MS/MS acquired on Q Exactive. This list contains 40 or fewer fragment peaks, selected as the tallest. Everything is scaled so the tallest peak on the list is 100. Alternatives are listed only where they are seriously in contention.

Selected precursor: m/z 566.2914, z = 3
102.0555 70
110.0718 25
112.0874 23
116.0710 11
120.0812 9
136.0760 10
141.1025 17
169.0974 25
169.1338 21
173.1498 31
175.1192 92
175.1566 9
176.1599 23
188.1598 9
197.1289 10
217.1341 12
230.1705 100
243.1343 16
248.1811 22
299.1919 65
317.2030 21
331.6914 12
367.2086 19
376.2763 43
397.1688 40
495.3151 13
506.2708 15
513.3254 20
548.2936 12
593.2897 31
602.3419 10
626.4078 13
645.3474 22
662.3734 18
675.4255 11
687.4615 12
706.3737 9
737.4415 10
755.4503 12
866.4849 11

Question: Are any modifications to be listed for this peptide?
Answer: Yes. Modification list: a TMT 6/10/11-plex tag on the N-terminus and phosphorylation on S1.

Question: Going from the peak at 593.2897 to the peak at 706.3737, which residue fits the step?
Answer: The two peaks differ by 113.0840; this matches leucine or isoleucine (L/I), residue mass 113.0841.

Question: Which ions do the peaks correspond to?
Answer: 175.1192 = y(1) | 662.3734 = y(5) | 331.6914 = y(5)++ | 367.2086 = y(6)++ | 397.1688 = b(1) | 593.2897 = b(3) | 706.3737 = b(4) | 548.2936 = y(4)-NH3 | 645.3474 = y(5)-NH3 | 495.3151 = b(3)-H3PO4 | 737.4415 = b(5)-H3PO4 | 866.4849 = b(6)-H3PO4 | 102.0555 = immonium E | 112.0874 = immonium R-NH3 | 120.0812 = immonium F | 230.1705 = whole tag

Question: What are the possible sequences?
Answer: [TMT6plex]-S[Phospho]PVLEEAPFSRR [very high, 99%]

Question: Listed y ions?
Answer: y1, y5 and y6.

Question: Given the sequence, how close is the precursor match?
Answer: The m/z should be 566.2922 in theory, so the error is -1.4 ppm.

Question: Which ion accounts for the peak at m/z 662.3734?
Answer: The ion at m/z 662.3734 is y(5), corresponding to the last 5 residues (PFSRR), charge 1+.